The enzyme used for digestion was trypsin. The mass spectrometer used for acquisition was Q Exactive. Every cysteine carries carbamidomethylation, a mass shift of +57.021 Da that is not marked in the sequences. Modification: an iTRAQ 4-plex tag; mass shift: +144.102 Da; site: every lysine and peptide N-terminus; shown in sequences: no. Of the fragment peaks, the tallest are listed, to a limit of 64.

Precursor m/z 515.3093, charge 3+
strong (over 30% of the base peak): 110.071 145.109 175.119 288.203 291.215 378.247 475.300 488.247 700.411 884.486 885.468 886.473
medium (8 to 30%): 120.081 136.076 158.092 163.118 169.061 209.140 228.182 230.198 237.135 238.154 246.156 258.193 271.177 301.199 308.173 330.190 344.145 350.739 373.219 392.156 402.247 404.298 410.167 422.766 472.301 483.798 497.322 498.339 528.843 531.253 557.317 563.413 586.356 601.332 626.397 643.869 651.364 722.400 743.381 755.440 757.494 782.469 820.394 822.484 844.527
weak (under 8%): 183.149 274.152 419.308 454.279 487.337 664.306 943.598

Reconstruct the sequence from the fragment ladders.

The precursor's neutral mass is 1542.906 Da, given m/z 515.3093 and charge 3+.

In the y series, reading runs from the C-terminus and begins at water plus a proton (19.018):
y1 291.215: +272.197 = K(+144.10)
y2 563.413: +272.198 = K(+144.10)
y4 757.494: +194.081 = possibly G + H
y5 844.527: +87.033 = S
y6 943.598: +99.071 = V
Last y -> MH+ (whole peptide): 600.32 = a gap (residues unknown)

b ions, from the N-terminus, starting at a proton (1.007):
b1 258.193: +257.186 = L/I with the terminal +144.10
b2 373.219: +115.026 = D
b3 488.247: +115.028 = D
b4 601.332: +113.085 = L/I

Putting the steps together: LDDLVS[194.081]KK. This is not a full sequence. L is written for L/I.

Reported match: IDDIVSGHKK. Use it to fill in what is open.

GH accounts for the 194.081 gap (calc. 194.080).
Total: 1542.910 Da calculated, 1542.906 Da from the precursor.

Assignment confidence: 99%
Peaks accounted for:
mz,ion
291.215,y1+ +K
563.413,y2+ +K
350.739,y3++ +H
757.494,y4+ +G
844.527,y5+ +S
422.766,y5++
943.598,y6+ +V
472.301,y6++
528.843,y7++ +I
586.356,y8++ +D
643.869,y9++ +D
258.193,b1+ +I
373.219,b2+ +D
488.247,b3+ +D
601.332,b4+ +I
230.198,a1+
344.145,int(DDI)
110.071,immonium H
145.109,intact tag